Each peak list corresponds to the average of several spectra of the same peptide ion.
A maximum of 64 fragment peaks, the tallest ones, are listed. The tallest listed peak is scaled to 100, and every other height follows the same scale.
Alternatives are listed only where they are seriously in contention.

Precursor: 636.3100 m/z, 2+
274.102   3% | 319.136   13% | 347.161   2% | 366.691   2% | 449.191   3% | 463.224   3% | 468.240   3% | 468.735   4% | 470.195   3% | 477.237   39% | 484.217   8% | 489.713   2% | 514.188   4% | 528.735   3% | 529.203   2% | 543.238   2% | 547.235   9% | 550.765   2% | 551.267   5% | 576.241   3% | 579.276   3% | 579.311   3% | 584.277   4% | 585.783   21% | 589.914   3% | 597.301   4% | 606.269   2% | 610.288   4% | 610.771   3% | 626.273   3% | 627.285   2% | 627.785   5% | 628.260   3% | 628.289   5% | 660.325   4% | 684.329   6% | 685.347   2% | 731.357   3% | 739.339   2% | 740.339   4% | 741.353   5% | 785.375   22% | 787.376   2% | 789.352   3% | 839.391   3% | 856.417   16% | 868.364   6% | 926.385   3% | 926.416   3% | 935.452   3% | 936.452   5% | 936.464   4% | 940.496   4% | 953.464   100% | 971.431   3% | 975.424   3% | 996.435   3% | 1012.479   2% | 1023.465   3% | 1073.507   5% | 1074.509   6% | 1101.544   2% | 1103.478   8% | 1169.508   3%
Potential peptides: {"NGFPATSIHGDR": "very strong, 99%"}
Modified residues: none
Formula: C54H82N18O18
Theoretical neutral mass: 1270.6054 Da
Matched intensity: 57%
Order not shown by the fragments: G10-R12
Assignments:
274.102   3% [?] | 319.136   13% [b3] | 347.161   2% [y3] | 366.691   2% [?] | 449.191   3% [?] | 463.224   3% [b9(2+)] | 468.240   3% [?] | 468.735   4% [?] | 470.195   3% [b5-NH3] | 477.237   39% [y9(2+)] | 484.217   8% [y4] | 489.713   2% [?] | 514.188   4% [?] | 528.735   3% [?] | 529.203   2% [?] | 543.238   2% [?] | 547.235   9% [?] | 550.765   2% [y10(2+)] | 551.267   5% [?] | 576.241   3% [?] | 579.276   3% [y11(2+)] | 579.311   3% [?] | 584.277   4% [?] | 585.783   21% [?] | 589.914   3% [?] | 597.301   4% [y5] | 606.269   2% [?] | 610.288   4% [?] | 610.771   3% [?] | 626.273   3% [?] | 627.285   2% [prec-H2O(2+)] | 627.785   5% [prec-NH3(2+)] | 628.260   3% [?] | 628.289   5% [prec-NH3(2+) isotope] | 660.325   4% [?] | 684.329   6% [y6] | 685.347   2% [?] | 731.357   3% [?] | 739.339   2% [?] | 740.339   4% [?] | 741.353   5% [?] | 785.375   22% [y7] | 787.376   2% [?] | 789.352   3% [?] | 839.391   3% [y8-NH3] | 856.417   16% [y8] | 868.364   6% [?] | 926.385   3% [?] | 926.416   3% [?] | 935.452   3% [y9-H2O] | 936.452   5% [?] | 936.464   4% [?] | 940.496   4% [?] | 953.464   100% [y9] | 971.431   3% [?] | 975.424   3% [?] | 996.435   3% [?] | 1012.479   2% [?] | 1023.465   3% [?] | 1073.507   5% [?] | 1074.509   6% [?] | 1101.544   2% [?] | 1103.478   8% [?] | 1169.508   3% [?]

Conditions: Species sampled: Zea mays. Fragmentation method: CID.